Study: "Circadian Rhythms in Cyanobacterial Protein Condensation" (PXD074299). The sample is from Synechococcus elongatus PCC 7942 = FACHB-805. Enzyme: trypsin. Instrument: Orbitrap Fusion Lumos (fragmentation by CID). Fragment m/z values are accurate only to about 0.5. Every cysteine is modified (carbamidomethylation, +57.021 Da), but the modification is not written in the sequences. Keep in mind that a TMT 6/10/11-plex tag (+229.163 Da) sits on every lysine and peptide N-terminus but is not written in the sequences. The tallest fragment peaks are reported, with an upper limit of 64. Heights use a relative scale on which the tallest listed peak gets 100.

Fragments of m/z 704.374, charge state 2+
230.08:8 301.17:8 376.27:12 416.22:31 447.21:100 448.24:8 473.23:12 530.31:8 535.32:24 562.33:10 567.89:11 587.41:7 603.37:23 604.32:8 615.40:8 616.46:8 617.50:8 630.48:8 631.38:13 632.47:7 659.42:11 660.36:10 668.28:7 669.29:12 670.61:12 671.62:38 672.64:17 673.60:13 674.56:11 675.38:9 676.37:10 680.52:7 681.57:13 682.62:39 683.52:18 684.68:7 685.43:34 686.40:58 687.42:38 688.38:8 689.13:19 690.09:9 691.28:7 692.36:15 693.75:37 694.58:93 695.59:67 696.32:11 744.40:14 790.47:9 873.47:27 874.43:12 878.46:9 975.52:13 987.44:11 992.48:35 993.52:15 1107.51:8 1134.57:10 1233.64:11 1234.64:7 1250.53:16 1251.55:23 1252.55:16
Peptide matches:
1. ADNTLENFVR (prob. 99%)
Mods: only the fixed ones
Molecular formula: C58[13C]4H99N16[15N]O20
Matched intensity: 23%
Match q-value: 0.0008
Peptide ends: one end was not made by the enzyme
Peak identities: 301.17: b1 | 416.22: b2 | 530.31: b3 | 535.32: y4 | 603.37: a4 | 631.38: b4 | 744.40: b5 | 873.47: b6 | 874.43: b6 isotope | 878.46: y7 | 975.52: y8-NH3 | 987.44: b7 | 992.48: y8 | 993.52: y8 isotope | 1107.51: y9 | 1134.57: b8 | 1233.64: b9 | 1234.64: b9 isotope